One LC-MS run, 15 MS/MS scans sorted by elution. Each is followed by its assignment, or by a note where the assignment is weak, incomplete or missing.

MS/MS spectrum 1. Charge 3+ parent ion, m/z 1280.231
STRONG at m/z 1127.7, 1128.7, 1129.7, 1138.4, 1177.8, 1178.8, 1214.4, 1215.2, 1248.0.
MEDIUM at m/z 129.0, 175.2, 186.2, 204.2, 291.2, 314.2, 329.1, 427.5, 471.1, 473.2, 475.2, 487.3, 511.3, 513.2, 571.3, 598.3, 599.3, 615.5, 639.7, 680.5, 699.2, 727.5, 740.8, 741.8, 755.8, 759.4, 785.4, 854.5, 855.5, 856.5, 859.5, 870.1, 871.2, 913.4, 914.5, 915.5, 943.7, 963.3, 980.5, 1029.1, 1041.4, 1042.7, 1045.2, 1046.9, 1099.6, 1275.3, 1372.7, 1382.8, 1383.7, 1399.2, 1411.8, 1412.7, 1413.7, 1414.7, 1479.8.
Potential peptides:
#1 GKQADVADQQTTELPAENGETENQS[+79.9663]PASEEEKEAK, about even
#2 GKQADVADQQTTELPAENGETENQSPAS[+79.9663]EEEKEAK, about even
Assigned peaks (first sequence): 129.0 is y1-H2O, 186.2 is b2, 314.2 is b3, 329.1 is y3-H2O, 475.2 is y4, 571.3 is a6, 599.3 is b6, 785.4 is b8, 913.4 is b9, 943.7 is y16^2 or y26-H3PO4^3, 1029.1 is y18^2, 1041.4 is b10, 1099.6 is y10-H2O, 1177.8 is y21^2, 1214.4 is b23^2, 1248.0 is parent-H3PO4^3, 1372.7 is b13, 1412.7 is y12, 1413.7 is y12 isotope

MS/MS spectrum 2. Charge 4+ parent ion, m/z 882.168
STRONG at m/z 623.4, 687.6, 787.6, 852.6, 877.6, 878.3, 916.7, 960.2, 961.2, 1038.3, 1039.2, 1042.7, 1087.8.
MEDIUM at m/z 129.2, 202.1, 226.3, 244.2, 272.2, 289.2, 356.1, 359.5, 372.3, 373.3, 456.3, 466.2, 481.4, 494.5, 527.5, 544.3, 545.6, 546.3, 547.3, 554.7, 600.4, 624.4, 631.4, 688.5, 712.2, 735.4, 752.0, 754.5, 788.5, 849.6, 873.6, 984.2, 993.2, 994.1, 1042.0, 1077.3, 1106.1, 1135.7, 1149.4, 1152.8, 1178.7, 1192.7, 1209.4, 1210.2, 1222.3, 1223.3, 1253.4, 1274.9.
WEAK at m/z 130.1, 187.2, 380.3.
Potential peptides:
#1 RSYSEPEKMNEVGVSEEAEPTPCGPPRPAQPR selected as M+1, about even
#2 RSYSEPEKMNEVGVSEEAEPTPCGPPRPAQ[+0.9840]PR, less likely
#3 RSYSEPEKMN[+0.9840]EVGVSEEAEPTPCGPPRPAQPR, less likely
Assigned peaks (first sequence): 129.2 is a1, 226.3 is b2-H2O, 244.2 is b2, 272.2 is y2, 466.2 is a4, 554.7 is b9^2, 623.4 is b5, 624.4 is b5 isotope, 687.6 is y13^2, 752.0 is y14^2, 754.5 is b13^2, 787.6 is y15^2, 849.6 is b7, 877.6 is parent-H2O^4, 916.7 is y17^2, 960.2 is y18^2, 1038.3 is y20^2, 1042.7 is b29^3, 1087.8 is y21^2, 1209.4 is y23^2, 1222.3 is b10, 1223.3 is b10 isotope, 1274.9 is y24^2

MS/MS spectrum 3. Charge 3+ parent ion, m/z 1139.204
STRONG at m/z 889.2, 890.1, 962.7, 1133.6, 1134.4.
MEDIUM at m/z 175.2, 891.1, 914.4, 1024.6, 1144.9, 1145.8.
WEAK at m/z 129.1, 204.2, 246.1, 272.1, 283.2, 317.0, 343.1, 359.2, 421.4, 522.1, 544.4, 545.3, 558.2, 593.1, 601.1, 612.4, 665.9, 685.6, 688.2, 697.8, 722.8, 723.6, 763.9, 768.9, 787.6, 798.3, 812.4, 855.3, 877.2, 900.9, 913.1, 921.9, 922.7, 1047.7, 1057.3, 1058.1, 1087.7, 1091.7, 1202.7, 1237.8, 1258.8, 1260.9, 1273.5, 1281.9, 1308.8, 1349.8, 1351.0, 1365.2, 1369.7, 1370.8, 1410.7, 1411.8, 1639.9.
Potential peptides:
#1 MNAVDSVHSADSR[+0.9840]YEESPAPALPQTSGASQRR, less likely
#2 MNAVDSVHSADSRYEESPAPALPQTSGASQ[+0.9840]RR, less likely
#3 MNAVDSVHSADSRYEESPAPALPQ[+0.9840]TSGASQRR, less likely
#4 MNAVDSVHSADSRYEESPAPALPQTSGASQRR selected as M+1, less likely
Assigned peaks (first sequence): 175.2 is y1, 246.1 is b2, 544.4 is y10^2, 768.9 is y15^2, 812.4 is y16^2, 877.2 is y17^2, 962.7 is y27^3, 1024.6 is b19^2, 1087.7 is y10, 1133.6 is parent-H2O^3, 1144.9 is y21^2, 1281.9 is y24^2

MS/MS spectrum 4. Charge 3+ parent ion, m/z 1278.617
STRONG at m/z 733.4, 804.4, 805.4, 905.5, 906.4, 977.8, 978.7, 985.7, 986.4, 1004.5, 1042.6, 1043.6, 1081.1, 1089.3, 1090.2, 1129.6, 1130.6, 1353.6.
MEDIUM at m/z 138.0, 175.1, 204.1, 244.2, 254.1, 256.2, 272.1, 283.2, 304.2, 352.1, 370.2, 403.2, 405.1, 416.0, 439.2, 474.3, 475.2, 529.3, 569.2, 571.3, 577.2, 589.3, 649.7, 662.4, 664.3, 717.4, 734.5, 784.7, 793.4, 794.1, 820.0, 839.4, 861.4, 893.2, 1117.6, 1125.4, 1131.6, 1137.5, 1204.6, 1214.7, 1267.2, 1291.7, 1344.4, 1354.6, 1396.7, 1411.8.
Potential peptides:
#1 RPSFSSAPVISPASNSAPANSNSNSNSSLVTSQDAVER selected as M+1, about even
#2 RPSFSSAPVISPASNSAPANSNSNSN[+0.9840]SSLVTSQDAVER, less likely
#3 RPSFSSAPVISPASNSAPANSN[+0.9840]SNSNSSLVTSQDAVER, less likely
#4 RPSFSSAPVISPASNSAPAN[+0.9840]SNSNSNSSLVTSQDAVER, less likely
Assigned peaks (first sequence): 175.1 is y1, 254.1 is b2, 304.2 is y2, 403.2 is y3, 416.0 is b8^2, 474.3 is y4, 475.2 is y4 isotope, 571.3 is y5-H2O, 589.3 is y5, 649.7 is b13^2, 662.4 is b6, 717.4 is y6, 733.4 is b7, 734.5 is b7 isotope, 793.4 is b16^2, 804.4 is y7, 905.5 is y8, 906.4 is y8 isotope, 1004.5 is y9, 1042.6 is b10, 1043.6 is b10 isotope, 1089.3 is y21^2, 1117.6 is y10, 1129.6 is b11, 1130.6 is b11 isotope, 1204.6 is y11, 1214.7 is b25^2, 1291.7 is y12

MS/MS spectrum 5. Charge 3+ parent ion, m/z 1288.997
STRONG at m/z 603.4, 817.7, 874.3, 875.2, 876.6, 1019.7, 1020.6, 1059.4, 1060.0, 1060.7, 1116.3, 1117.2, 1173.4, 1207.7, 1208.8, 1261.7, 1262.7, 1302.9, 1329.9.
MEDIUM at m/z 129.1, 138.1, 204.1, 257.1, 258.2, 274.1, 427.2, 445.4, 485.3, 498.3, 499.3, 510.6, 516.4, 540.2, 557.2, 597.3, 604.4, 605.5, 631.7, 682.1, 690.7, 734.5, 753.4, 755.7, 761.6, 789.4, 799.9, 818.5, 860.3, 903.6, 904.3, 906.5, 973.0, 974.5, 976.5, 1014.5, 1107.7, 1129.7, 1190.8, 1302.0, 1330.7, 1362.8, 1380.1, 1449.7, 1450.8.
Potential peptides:
#1 ILRDVHTALSTPGSGQLPGTNDLASTPGSGSSSVSAGLQK selected as M+1, more likely than not
#2 ILRDVHTALSTPGSGQLPGTN[+0.9840]DLASTPGSGSSSVSAGLQK, less likely
Protein's organism: Mus musculus
Assigned peaks (first sequence): 129.1 is y1-H2O or y2-H2O^2, 138.1 is y2^2, 258.2 is y2-NH3, 445.4 is y4, 510.6 is b9^2, 516.4 is y5, 603.4 is y6, 604.4 is y6 isotope, 631.7 is y14^2, 734.5 is b6, 753.4 is b15^2, 789.4 is y8, 817.7 is b16^2 or y18^2, 874.3 is b17^2, 876.6 is y9, 906.5 is b8, 1019.7 is b9, 1020.6 is y11, 1059.4 is y23^2, 1107.7 is y12, 1116.3 is b22^2 or y24^2, 1190.8 is b11-NH3, 1207.7 is b11, 1208.8 is y26^2, 1261.7 is y14, 1262.7 is y14 isotope, 1362.8 is y15, 1380.1 is y30^2, 1449.7 is y16, 1450.8 is y16 isotope

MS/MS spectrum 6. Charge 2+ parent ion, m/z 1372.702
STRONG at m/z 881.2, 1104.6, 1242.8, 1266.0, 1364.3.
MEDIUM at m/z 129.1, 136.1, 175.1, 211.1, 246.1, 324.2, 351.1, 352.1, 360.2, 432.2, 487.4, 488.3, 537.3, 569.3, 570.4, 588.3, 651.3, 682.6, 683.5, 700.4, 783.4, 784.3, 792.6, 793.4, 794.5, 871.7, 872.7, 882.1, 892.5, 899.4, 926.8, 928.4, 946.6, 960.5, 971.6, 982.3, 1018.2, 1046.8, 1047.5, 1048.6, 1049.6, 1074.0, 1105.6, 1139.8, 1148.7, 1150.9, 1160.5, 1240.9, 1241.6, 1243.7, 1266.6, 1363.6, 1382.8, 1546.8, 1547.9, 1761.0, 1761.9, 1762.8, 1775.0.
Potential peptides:
#1 NVPILYTASQACLQHPDVAAYKANR selected as M+1, almost certain
PTMs: none
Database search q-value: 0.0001
Protein's organism: Mus musculus
Assigned peaks: 136.1 is imm(Y), 175.1 is y1, 360.2 is y3, 537.3 is b5, 651.3 is y5, 682.6 is b6-H2O, 683.5 is b6-NH3, 700.4 is b6, 783.4 is b7-H2O, 784.3 is b7-H2O isotope, 793.4 is y7, 872.7 is b8, 892.5 is y8, 926.8 is b17^2, 1104.6 is y10, 1105.6 is y10 isotope, 1160.5 is y21^2, 1241.6 is y11, 1266.0 is y23^2, 1363.6 is parent-H2O^2

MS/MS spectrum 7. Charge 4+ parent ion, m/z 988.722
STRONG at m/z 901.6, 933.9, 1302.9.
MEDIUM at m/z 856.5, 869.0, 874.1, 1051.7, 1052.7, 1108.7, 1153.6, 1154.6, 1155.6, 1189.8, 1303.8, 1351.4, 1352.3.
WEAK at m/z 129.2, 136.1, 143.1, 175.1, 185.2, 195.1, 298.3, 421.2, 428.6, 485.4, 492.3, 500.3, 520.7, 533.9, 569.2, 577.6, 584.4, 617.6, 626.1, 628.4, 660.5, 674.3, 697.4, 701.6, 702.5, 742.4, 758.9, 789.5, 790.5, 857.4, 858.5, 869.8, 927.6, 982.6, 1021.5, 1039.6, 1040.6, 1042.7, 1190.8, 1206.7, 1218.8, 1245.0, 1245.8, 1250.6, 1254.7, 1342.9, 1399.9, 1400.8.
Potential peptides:
#1 LALPGHAESYNPPPEYLPTEEERSAWMQQEPVER selected as M+1, less likely
Assigned peaks: 185.2 is b2, 577.6 is b11^2, 626.1 is b12^2, 701.6 is y17^3, 789.5 is b8, 790.5 is b8 isotope, 901.6 is y22^3, 933.9 is y23^3, 1021.5 is b10-H2O, 1039.6 is b10, 1051.7 is y17^2, 1153.6 is b11 or b21^2, 1189.8 is y19^2, 1302.9 is y21^2, 1351.4 is y22^2, 1399.9 is y23^2

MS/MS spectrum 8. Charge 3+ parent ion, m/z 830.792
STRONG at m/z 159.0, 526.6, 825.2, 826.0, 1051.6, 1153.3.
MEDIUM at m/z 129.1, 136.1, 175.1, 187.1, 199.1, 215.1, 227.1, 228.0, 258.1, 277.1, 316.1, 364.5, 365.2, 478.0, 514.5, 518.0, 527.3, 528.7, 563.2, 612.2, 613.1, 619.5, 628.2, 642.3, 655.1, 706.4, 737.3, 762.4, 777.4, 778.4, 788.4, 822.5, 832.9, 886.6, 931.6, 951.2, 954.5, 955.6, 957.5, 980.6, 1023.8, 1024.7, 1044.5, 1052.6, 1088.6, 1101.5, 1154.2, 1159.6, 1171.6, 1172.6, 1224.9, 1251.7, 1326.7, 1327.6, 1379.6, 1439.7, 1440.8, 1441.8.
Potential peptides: not identified

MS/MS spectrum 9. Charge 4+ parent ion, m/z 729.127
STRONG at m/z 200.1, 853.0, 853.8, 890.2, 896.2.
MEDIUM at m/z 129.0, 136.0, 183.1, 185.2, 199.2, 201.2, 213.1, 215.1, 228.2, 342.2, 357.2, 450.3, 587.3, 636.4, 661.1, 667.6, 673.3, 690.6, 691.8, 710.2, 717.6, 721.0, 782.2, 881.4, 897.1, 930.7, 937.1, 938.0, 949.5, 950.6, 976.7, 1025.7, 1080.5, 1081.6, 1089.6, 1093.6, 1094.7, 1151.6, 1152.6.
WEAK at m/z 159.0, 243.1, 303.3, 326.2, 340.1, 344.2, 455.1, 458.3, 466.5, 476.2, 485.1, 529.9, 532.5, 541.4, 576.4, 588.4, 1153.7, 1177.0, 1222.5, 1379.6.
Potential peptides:
#1 NLEGANQHVSKELLDLAMQNAWFRK selected as M+1, highly likely
PTMs: none
Protein's organism: Mus musculus
Assigned peaks: 129.0 is y1-H2O, 159.0 is imm(W), 200.1 is a2, 228.2 is b2, 303.3 is y2, 340.1 is b3-NH3, 357.2 is b3, 450.3 is y3, 485.1 is b5, 576.4 is y9^2, 636.4 is y4, 853.0 is y22^3, 881.4 is b16^2, 890.2 is y23-H2O^3 or y23-NH3^3, 896.2 is y23^3, 949.5 is y7, 1080.5 is y8, 1081.6 is y8 isotope, 1093.6 is y18^2, 1151.6 is y9, 1152.6 is y9 isotope, 1379.6 is y11

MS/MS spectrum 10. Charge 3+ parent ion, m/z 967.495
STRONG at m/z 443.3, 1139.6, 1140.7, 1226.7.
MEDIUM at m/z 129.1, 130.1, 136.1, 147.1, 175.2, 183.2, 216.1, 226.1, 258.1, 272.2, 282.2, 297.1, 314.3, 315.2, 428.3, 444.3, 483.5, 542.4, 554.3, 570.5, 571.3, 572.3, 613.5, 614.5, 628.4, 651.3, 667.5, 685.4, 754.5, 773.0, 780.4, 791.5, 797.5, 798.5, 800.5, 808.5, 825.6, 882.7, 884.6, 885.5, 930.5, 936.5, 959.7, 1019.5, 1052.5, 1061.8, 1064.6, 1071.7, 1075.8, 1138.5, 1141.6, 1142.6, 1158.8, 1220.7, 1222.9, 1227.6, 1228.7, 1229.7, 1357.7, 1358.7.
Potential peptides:
#1 LSVQGQAISVVGSQSTMSPLEEEVPQAK selected as M+1, about even
#2 LSVQGQ[+0.9840]AISVVGSQSTMSPLEEEVPQAK, less likely
#3 LSVQGQAISVVGSQ[+0.9840]STMSPLEEEVPQAK, less likely
Protein's organism: Mus musculus
Assigned peaks (first sequence): 129.1 is y1-H2O, 147.1 is y1, 183.2 is b2-H2O, 272.2 is a3, 282.2 is b3-H2O, 428.3 is b4, 443.3 is y4, 444.3 is y4 isotope, 542.4 is y5, 570.5 is y10^2 or b12^2, 780.4 is b8-NH3, 797.5 is b8, 800.5 is y7, 884.6 is b9, 1064.6 is b11-H2O, 1139.6 is y10 or b12, 1226.7 is y11 or b13, 1357.7 is y12

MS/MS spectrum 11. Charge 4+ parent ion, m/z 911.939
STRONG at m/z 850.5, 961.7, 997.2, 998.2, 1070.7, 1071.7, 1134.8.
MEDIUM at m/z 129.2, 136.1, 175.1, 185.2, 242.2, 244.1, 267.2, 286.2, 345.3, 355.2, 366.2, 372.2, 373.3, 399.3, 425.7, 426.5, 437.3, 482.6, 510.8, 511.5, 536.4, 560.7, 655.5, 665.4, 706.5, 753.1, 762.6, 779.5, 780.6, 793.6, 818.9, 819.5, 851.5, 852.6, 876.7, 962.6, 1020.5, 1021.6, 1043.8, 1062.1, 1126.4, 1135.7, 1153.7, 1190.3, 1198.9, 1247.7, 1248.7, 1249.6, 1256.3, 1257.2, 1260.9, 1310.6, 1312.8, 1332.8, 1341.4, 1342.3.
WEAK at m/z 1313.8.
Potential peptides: unassigned

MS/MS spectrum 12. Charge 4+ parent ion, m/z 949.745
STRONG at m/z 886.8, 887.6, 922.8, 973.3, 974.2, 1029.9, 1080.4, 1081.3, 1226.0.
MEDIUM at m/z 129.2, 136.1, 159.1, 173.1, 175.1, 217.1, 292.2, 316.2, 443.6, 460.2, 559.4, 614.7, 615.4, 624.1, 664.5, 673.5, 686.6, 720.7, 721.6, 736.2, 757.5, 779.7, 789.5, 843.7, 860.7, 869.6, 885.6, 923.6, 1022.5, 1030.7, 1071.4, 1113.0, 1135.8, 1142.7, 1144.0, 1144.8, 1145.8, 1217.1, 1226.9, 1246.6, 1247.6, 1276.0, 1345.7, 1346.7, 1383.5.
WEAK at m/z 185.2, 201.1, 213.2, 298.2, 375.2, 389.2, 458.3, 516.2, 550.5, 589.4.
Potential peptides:
#1 SLKETTEQLSEVYQTLTASQSVVHLHPTVQPSTR selected as M+1, highly likely
PTMs: none
Protein's organism: Mus musculus
Assigned peaks: 136.1 is imm(Y), 173.1 is a2, 175.1 is y1, 201.1 is b2, 458.3 is b4, 460.2 is y4, 516.2 is b9^2, 624.1 is b11^2, 673.5 is b12^2, 686.6 is y12^2, 720.7 is y20^3, 736.2 is y13^2, 779.7 is y14^2, 789.5 is b7, 843.7 is y15^2, 869.6 is b15^2, 885.6 is y8, 922.8 is y17^2 or y25^3, 973.3 is y18^2, 1022.5 is y9, 1029.9 is y19^2, 1071.4 is y20-H2O^2, 1080.4 is y20^2, 1113.0 is b30^3, 1135.8 is y10, 1144.0 is y21^2, 1226.0 is y22^2, 1246.6 is b11, 1247.6 is b11 isotope, 1345.7 is b12, 1346.7 is b12 isotope, 1383.5 is y25^2

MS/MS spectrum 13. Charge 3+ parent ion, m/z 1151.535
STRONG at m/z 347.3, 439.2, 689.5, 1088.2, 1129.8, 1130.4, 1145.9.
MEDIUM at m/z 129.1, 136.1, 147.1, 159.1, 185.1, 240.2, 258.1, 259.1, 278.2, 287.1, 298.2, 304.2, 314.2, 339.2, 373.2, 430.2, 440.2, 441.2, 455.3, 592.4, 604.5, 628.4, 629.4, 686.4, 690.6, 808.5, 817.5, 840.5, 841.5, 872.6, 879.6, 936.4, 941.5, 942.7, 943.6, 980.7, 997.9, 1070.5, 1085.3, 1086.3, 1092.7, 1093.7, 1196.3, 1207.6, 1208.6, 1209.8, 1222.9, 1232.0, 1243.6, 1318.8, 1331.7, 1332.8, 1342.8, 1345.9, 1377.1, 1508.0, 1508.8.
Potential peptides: not identified

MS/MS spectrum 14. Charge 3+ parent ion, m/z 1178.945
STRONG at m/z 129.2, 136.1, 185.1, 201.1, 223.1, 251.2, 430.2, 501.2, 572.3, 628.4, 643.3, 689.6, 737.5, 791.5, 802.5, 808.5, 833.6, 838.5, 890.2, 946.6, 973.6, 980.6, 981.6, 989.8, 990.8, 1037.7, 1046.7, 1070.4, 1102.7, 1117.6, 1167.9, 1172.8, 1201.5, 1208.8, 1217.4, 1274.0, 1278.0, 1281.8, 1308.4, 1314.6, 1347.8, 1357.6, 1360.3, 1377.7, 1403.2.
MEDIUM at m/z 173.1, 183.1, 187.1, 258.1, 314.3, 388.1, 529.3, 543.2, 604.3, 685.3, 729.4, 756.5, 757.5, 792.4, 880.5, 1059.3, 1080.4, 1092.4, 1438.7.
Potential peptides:
#1 HISDLYEDLRDGHNLISLLEVLSGDSLPREK selected as M+1, less likely
Assigned peaks: 129.2 is y1-H2O, 136.1 is imm(Y), 223.1 is a2, 251.2 is b2, 258.1 is y2-H2O, 529.3 is y4, 729.4 is y6 or b6, 833.6 is b14^2, 890.2 is b15^2, 946.6 is b16^2, 973.6 is b8, 989.8 is b17^2, 1046.7 is b18^2, 1080.4 is y20-H2O^2 or y20-NH3^2, 1167.9 is b20^2, 1172.8 is parent-H2O^3, 1217.4 is b21^2, 1274.0 is b22^2, 1357.6 is b11, 1403.2 is b25^2 or y25^2

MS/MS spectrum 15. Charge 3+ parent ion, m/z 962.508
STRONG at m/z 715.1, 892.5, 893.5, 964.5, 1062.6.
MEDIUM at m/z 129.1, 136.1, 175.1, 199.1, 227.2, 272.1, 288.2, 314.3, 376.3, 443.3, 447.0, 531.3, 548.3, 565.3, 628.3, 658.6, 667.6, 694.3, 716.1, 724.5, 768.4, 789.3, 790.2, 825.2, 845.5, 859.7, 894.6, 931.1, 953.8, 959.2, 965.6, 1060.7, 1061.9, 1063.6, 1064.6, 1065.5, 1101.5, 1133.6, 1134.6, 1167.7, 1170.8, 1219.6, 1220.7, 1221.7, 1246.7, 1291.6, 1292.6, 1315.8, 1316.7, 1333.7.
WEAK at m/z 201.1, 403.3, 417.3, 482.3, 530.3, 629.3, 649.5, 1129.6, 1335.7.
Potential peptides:
#1 LISFSPTVNTSVSIM[+15.9949]ASAVAPTYAGDLR selected as M+1, highly likely
PTMs: oxidation on M15
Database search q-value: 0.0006
Protein's organism: Mus musculus
Assigned peaks: 136.1 is imm(Y), 175.1 is y1, 199.1 is a2, 227.2 is b2, 288.2 is y2, 314.3 is b3, 403.3 is y3, 447.0 is y8^2, 482.3 is y9^2, 530.3 is b5-H2O, 531.3 is y5, 548.3 is b5, 667.6 is b13^2, 694.3 is y6, 715.1 is b14-H2O^2, 845.5 is b8, 892.5 is y8, 893.5 is y8 isotope, 1060.7 is b10, 1062.6 is y10, 1063.6 is y10 isotope, 1129.6 is b11-H2O, 1133.6 is y11, 1134.6 is y11 isotope, 1220.7 is y12, 1221.7 is y12 isotope, 1246.7 is b12, 1291.6 is y13, 1292.6 is y13 isotope, 1315.8 is b13-H2O, 1333.7 is b13

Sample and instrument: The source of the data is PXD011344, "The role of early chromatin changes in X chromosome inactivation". The sample material stems from Mus musculus. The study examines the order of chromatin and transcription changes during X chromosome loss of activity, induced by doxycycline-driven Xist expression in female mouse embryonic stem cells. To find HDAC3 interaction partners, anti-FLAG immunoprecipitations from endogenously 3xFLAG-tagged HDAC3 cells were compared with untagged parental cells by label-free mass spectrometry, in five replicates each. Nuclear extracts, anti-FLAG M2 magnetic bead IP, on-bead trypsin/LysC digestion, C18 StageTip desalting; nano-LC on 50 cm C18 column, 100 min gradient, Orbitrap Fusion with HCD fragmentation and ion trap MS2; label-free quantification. Conditions of this sample: strain: TX1072 female embryonic stem cell line or derived clone; material: embryonic stem cell nuclear extract; extract: anti-FLAG immunoprecipitation, on-bead digest. Proteolysis: trypsin. The peptide ions were fragmented by HCD; the mass spectrometer was Orbitrap Fusion. Fragment tolerance: 0.5 m/z.